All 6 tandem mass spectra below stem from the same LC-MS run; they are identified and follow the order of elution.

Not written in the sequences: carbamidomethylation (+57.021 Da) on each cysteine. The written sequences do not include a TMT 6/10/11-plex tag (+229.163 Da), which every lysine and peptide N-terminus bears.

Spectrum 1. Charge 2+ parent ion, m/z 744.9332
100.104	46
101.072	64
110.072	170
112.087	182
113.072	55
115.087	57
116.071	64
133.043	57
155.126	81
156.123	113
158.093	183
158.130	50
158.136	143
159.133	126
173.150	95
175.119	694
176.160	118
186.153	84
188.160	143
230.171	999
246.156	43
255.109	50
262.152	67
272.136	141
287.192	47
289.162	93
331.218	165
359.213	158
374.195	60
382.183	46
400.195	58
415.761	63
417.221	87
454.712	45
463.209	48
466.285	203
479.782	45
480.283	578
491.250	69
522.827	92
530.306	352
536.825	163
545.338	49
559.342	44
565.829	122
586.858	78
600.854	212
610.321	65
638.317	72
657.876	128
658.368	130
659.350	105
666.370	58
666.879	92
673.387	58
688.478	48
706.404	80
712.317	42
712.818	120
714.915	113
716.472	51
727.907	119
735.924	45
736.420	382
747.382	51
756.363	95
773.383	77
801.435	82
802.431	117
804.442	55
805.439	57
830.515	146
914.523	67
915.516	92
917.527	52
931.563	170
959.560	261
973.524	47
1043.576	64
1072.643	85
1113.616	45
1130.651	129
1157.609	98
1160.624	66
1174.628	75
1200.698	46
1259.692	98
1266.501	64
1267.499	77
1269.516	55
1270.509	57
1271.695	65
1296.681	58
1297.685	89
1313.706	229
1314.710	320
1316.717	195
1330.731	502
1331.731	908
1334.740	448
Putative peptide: EKNEIQNR (0.99)
Molecular formula: C57[13C]8H111N17[15N]2O20
From protein: Unconventional myosin-XVIIIa (Myo18a, Q9JMH9)
Taxon: Mus musculus
What each peak is:
m/z 175.119: y1
m/z 289.162: y2
m/z 417.221: y3
m/z 530.306: y4
m/z 659.350: y5
m/z 1130.651: y7
m/z 565.829: y7(2+)
m/z 359.213: b1
m/z 716.472: b2
m/z 830.515: b3
m/z 959.560: b4
m/z 480.283: b4(2+)
m/z 1072.643: b5
m/z 536.825: b5(2+)
m/z 1200.698: b6
m/z 600.854: b6(2+)
m/z 657.876: b7(2+)
m/z 158.093: y1-NH3
m/z 272.136: y2-NH3
m/z 400.195: y3-NH3
m/z 756.363: y6-NH3
m/z 1113.616: y7-NH3
m/z 331.218: a1
m/z 688.478: a2
m/z 931.563: a4
m/z 735.924: p-H2O(2+)
m/z 736.420: p-NH3(2+)
m/z 101.072: Q immonium
m/z 112.087: R-NH3 immonium
m/z 230.171: tag ion

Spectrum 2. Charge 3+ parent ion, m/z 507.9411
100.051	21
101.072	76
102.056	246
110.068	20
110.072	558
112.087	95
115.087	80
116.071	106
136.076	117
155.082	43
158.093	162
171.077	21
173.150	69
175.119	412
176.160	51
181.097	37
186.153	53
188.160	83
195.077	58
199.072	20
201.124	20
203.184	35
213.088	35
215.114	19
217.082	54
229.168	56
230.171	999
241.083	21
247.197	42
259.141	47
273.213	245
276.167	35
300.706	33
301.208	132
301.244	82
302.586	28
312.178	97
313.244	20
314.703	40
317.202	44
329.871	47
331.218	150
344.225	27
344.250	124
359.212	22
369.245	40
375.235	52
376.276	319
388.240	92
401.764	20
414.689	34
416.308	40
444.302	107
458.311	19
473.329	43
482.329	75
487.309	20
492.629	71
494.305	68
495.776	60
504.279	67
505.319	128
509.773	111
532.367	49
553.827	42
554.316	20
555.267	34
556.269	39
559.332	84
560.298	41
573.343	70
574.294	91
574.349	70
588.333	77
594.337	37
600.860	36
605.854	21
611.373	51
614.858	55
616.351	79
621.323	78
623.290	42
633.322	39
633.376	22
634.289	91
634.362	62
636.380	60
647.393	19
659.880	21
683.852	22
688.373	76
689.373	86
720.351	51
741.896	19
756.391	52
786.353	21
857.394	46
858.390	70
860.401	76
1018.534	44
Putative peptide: RLESSSEEVTR (0.99)
Molecular formula: C59[13C]4H109N18[15N]O24
What each peak is:
m/z 175.119: y1
m/z 276.167: y2
m/z 375.235: y3
m/z 504.279: y4
m/z 633.322: y5
m/z 720.351: y6
m/z 314.703: b3(2+)
m/z 1018.534: b7
m/z 509.773: b7(2+)
m/z 574.294: b8(2+)
m/z 158.093: y1-NH3
m/z 259.141: y2-NH3
m/z 482.329: b2-NH3
m/z 611.373: b3-NH3
m/z 102.056: E immonium
m/z 112.087: R-NH3 immonium
m/z 230.171: tag ion

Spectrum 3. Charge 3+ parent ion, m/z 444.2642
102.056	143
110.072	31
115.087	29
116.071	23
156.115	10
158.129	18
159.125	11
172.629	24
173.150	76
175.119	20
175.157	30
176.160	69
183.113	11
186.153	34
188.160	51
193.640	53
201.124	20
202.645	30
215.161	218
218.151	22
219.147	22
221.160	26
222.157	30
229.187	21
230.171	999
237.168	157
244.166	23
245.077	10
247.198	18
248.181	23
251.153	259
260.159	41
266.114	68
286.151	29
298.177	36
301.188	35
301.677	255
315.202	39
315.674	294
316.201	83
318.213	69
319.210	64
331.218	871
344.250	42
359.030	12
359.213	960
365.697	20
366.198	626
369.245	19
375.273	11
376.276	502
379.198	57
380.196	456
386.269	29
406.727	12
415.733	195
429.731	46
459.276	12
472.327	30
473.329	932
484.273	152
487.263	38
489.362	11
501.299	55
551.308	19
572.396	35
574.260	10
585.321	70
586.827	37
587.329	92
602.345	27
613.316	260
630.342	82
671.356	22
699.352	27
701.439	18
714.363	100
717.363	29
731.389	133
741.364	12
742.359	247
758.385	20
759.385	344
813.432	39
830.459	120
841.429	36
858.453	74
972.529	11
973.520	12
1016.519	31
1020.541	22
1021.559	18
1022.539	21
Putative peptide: RDEEVPK (0.99)
Molecular formula: C52[13C]8H101N13[15N]2O18
From protein: Titin (Ttn, A2ASS6)
Taxon: Mus musculus
What each peak is:
m/z 376.276: y1
m/z 473.329: y2
m/z 237.168: y2(2+)
m/z 572.396: y3
m/z 701.439: y4
m/z 386.269: b1
m/z 193.640: b1(2+)
m/z 501.299: b2
m/z 251.153: b2(2+)
m/z 630.342: b3
m/z 315.674: b3(2+)
m/z 759.385: b4
m/z 380.196: b4(2+)
m/z 858.453: b5
m/z 429.731: b5(2+)
m/z 484.273: b2-NH3
m/z 613.316: b3-NH3
m/z 742.359: b4-NH3
m/z 841.429: b5-NH3
m/z 602.345: a3
m/z 731.389: a4
m/z 830.459: a5
m/z 102.056: E immonium
m/z 230.171: tag ion

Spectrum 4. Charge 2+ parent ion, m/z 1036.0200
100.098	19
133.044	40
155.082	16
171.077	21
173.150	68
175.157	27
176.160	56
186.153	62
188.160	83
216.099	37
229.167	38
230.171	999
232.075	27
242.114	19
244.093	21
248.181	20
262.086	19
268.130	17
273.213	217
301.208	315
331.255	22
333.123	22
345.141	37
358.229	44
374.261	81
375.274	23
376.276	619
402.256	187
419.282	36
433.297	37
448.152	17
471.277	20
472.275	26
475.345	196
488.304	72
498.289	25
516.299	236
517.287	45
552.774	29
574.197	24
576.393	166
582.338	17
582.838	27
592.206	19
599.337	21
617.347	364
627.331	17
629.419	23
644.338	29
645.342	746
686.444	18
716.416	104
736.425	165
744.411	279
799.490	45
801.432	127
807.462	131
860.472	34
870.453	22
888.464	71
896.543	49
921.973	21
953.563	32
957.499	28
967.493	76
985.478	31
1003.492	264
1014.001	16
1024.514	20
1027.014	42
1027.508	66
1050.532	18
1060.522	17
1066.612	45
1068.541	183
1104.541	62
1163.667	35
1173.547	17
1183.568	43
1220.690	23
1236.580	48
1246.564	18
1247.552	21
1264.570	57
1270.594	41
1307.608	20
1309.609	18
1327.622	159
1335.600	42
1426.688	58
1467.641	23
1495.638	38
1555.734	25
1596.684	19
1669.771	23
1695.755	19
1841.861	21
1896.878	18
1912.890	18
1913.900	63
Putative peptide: ATNEVGSDTCACTVK (0.99)
Molecular formula: C78[13C]8H145N21[15N]2O31S2
From protein: Titin (Ttn, A2ASS6)
Taxon: Mus musculus
What each peak is:
m/z 376.276: y1
m/z 475.345: y2
m/z 576.393: y3
m/z 736.425: y4
m/z 807.462: y5
m/z 967.493: y6
m/z 1068.541: y7
m/z 1183.568: y8
m/z 1270.594: y9
m/z 1327.622: y10
m/z 1426.688: y11
m/z 1555.734: y12
m/z 1669.771: y13
m/z 301.208: b1
m/z 402.256: b2
m/z 516.299: b3
m/z 645.342: b4
m/z 744.411: b5
m/z 801.432: b6
m/z 888.464: b7
m/z 1003.492: b8
m/z 1104.541: b9
m/z 1264.570: b10
m/z 1335.600: b11
m/z 1495.638: b12
m/z 1596.684: b13
m/z 1695.755: b14
m/z 1050.532: y7-H2O
m/z 1309.609: y10-H2O
m/z 498.289: b3-H2O
m/z 627.331: b4-H2O
m/z 870.453: b7-H2O
m/z 985.478: b8-H2O
m/z 1246.564: b10-H2O
m/z 1247.552: b10-NH3
m/z 273.213: a1
m/z 374.261: a2
m/z 488.304: a3
m/z 617.347: a4
m/z 716.416: a5
m/z 860.472: a7
m/z 1236.580: a10
m/z 1307.608: a11
m/z 1467.641: a12
m/z 1027.014: p-H2O(2+)
m/z 1027.508: p-NH3(2+)
m/z 216.099: internal TN
m/z 232.075: internal CA
m/z 244.093: internal NE
m/z 262.086: internal TC
m/z 333.123: internal TCA
m/z 345.141: internal TNE
m/z 448.152: internal DTCA
m/z 133.044: C(cam) immonium
m/z 230.171: tag ion

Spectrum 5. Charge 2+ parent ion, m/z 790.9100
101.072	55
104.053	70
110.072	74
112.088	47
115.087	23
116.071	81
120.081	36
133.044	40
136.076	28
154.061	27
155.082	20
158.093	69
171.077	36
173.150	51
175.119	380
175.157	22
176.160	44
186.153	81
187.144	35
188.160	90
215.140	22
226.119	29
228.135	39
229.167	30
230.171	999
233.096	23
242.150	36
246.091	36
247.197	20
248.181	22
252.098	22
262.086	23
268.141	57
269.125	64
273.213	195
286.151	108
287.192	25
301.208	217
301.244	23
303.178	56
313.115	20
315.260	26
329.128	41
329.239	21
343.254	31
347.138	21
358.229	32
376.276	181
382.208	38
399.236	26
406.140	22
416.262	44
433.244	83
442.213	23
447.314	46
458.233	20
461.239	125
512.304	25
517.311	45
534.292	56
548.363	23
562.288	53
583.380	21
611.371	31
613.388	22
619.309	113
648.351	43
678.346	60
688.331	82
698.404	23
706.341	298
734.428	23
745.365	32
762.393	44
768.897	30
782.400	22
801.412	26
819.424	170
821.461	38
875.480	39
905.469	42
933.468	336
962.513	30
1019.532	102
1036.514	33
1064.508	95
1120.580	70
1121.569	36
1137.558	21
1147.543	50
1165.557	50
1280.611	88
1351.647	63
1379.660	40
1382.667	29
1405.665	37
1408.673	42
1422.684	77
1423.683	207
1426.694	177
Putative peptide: ACTGSLNMTLQR (0.99)
Molecular formula: C61[13C]4H114N19[15N]O21S2
From protein: PDZ and LIM domain protein 5 (Pdlim5, Q8CI51)
Taxon: Mus musculus
What each peak is:
m/z 175.119: y1
m/z 303.178: y2
m/z 416.262: y3
m/z 517.311: y4
m/z 648.351: y5
m/z 762.393: y6
m/z 875.480: y7
m/z 962.513: y8
m/z 1019.532: y9
m/z 1120.580: y10
m/z 1280.611: y11
m/z 301.208: b1
m/z 461.239: b2
m/z 562.288: b3
m/z 619.309: b4
m/z 706.341: b5
m/z 819.424: b6
m/z 933.468: b7
m/z 1064.508: b8
m/z 1165.557: b9
m/z 158.093: y1-NH3
m/z 286.151: y2-NH3
m/z 399.236: y3-NH3
m/z 745.365: y6-NH3
m/z 688.331: b5-H2O
m/z 801.412: b6-H2O
m/z 1147.543: b9-H2O
m/z 273.213: a1
m/z 433.244: a2
m/z 534.292: a3
m/z 678.346: a5
m/z 905.469: a7
m/z 1036.514: a8
m/z 1137.558: a9
m/z 782.400: p-NH3(2+)
m/z 187.144: internal TL-CO
m/z 215.140: internal TL
m/z 228.135: internal LN
m/z 233.096: internal MT
m/z 242.150: internal LQ
m/z 246.091: internal NM
m/z 262.086: internal CT
m/z 329.128: internal NMT-H2O
m/z 347.138: internal NMT
m/z 406.140: internal CTGS
m/z 101.072: Q immonium
m/z 104.053: M immonium
m/z 112.088: R-NH3 immonium
m/z 133.044: C(cam) immonium
m/z 230.171: tag ion

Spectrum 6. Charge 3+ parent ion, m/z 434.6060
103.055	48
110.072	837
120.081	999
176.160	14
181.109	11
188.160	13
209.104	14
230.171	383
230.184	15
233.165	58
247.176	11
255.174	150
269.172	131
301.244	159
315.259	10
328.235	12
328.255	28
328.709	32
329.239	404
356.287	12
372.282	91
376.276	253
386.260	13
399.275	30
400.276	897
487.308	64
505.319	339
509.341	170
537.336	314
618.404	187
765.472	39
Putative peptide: VAHFLEK (0.99)
Molecular formula: C56[13C]8H102N12[15N]2O14
From protein: Coatomer subunit beta' (Copb2, O55029)
Taxon: Mus musculus
What each peak is:
m/z 376.276: y1
m/z 505.319: y2
m/z 618.404: y3
m/z 765.472: y4
m/z 329.239: b1
m/z 400.276: b2
m/z 537.336: b3
m/z 269.172: b3(2+)
m/z 487.308: y2-H2O
m/z 301.244: a1
m/z 372.282: a2
m/z 509.341: a3
m/z 181.109: internal AH-CO
m/z 209.104: internal AH
m/z 110.072: H immonium
m/z 120.081: F immonium
m/z 230.171: tag ion

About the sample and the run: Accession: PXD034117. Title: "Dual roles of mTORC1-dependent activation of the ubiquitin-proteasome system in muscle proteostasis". The biological material was derived from Mus musculus. Experimental condition: material: skeletal muscle. Proteins were cut into peptides with trypsin. Acquisition was done on Q Exactive HF.